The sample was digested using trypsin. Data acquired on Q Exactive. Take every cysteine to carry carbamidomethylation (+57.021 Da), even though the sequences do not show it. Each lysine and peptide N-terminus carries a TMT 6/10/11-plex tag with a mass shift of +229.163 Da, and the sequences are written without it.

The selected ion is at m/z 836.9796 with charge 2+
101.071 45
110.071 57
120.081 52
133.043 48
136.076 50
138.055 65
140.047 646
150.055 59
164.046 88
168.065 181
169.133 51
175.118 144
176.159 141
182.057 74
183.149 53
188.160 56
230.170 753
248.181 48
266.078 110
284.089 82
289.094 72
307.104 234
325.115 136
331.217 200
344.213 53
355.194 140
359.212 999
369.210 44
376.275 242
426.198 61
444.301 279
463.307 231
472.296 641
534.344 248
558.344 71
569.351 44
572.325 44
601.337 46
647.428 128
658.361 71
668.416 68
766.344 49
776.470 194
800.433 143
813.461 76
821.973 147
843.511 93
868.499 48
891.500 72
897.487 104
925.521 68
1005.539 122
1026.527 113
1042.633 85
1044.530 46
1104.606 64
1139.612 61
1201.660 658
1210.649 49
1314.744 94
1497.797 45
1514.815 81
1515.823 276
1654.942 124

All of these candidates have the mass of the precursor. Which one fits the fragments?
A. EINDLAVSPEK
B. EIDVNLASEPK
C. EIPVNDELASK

C
Per candidate, the matched b and y ions number 6 for A, 7 for B and 19 for C.

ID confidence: 0.99
Marked peaks: 359.212 (b1+), 230.170 (intact tag), 1201.660 (y9+), 472.296 (b2+), 444.301 (a2+), 534.344 (y3+), 376.275 (y1+), 463.307 (y2+), 331.217 (a1+), 776.470 (y5+), 647.428 (y4+), 1005.539 (y7+), 1026.527 (b7+), 897.487 (b6+), 1314.744 (y10+), 891.500 (y6+), 668.416 (b4+), 1104.606 (y8+), 426.198 (int(PVND)), 1139.612 (b8+), 1210.649 (b9+), 601.337 (y9++), 569.351 (b3+)